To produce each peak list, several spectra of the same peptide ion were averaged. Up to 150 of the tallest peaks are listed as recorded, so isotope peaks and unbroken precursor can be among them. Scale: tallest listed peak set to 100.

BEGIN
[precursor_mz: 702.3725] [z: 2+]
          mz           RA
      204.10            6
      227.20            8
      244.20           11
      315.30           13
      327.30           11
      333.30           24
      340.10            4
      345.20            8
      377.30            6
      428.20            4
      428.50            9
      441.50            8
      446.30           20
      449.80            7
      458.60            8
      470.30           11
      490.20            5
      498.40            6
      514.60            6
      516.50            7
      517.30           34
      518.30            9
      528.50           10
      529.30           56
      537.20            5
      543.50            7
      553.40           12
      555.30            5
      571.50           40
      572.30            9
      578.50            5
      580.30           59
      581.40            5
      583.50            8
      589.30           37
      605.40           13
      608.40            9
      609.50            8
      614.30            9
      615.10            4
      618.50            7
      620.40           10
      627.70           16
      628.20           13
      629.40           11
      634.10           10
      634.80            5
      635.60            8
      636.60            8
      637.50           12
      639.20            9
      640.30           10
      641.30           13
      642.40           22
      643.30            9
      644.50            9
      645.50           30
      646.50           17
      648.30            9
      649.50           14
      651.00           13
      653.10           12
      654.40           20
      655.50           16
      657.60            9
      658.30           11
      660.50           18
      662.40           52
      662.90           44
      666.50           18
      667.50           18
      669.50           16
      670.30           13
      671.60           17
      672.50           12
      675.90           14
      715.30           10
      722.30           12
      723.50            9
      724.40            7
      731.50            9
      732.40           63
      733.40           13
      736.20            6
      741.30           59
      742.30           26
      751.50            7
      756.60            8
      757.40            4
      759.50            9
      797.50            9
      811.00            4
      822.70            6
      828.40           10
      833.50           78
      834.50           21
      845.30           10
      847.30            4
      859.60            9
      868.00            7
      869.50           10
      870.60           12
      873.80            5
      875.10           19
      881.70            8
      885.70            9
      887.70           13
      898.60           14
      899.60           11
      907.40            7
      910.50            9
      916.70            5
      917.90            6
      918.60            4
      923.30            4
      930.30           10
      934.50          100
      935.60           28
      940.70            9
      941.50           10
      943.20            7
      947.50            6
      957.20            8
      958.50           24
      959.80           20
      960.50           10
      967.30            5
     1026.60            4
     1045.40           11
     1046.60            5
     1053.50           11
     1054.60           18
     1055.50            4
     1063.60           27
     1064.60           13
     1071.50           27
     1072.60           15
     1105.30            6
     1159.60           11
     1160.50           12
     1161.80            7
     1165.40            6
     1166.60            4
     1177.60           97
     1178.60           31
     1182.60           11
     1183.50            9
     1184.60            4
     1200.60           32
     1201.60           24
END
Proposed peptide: LINETTSQALEGK (99%)
Elemental formula: C59H102N16O23
Order taken from the database: G12-K13
Identified fragments:
y2 204.10
b2 227.20
y3 333.30
y4-H2O 428.20
y4 446.30
b4 470.30
y5 517.30
y5 isotope 518.30
b5-H2O 553.40
b5 571.50
y11^2 589.30
y6 645.50
y6 isotope 646.50
b6-H2O 654.40
y7 732.40
y7 isotope 733.40
b7-H2O 741.30
b7-H2O isotope 742.30
b7 759.50
y8 833.50
y8 isotope 834.50
b8-H2O 869.50
y9 934.50
y9 isotope 935.60
b9-NH3 941.50
b9 958.50
b10-NH3 1054.60
b10-NH3 isotope 1055.50
y10 1063.60
y10 isotope 1064.60
b10 1071.50
b10 isotope 1072.60
y11-H2O 1159.60
y11 1177.60
y11 isotope 1178.60
b11-H2O 1182.60
b11-H2O isotope 1183.50
b11 1200.60
b11 isotope 1201.60

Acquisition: The sample analysed here came from Schizosaccharomyces pombe. Acquired with CID fragmentation. Fragment masses are of low resolution, good to about 0.5 m/z.